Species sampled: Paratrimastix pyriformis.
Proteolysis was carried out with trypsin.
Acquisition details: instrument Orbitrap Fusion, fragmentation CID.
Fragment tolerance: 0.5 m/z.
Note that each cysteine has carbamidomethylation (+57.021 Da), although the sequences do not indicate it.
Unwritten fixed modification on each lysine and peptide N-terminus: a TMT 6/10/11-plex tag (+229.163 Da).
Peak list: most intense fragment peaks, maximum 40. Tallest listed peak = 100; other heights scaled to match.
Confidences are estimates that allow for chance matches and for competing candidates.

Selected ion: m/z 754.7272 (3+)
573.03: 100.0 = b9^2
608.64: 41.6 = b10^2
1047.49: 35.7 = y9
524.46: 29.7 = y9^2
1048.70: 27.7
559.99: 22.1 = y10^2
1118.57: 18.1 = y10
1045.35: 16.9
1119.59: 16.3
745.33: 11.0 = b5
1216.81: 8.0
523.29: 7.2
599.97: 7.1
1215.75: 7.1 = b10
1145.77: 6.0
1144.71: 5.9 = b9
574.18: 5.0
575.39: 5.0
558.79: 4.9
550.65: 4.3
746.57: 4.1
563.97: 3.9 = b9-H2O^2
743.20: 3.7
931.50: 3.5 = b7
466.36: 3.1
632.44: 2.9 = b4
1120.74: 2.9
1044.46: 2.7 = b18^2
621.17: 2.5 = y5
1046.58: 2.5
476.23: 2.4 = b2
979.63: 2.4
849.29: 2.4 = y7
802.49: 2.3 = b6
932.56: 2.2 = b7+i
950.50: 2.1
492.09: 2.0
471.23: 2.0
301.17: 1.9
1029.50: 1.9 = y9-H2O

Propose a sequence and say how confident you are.
FVVGLGENVAPTDIEEGMR
Match probability: 0.99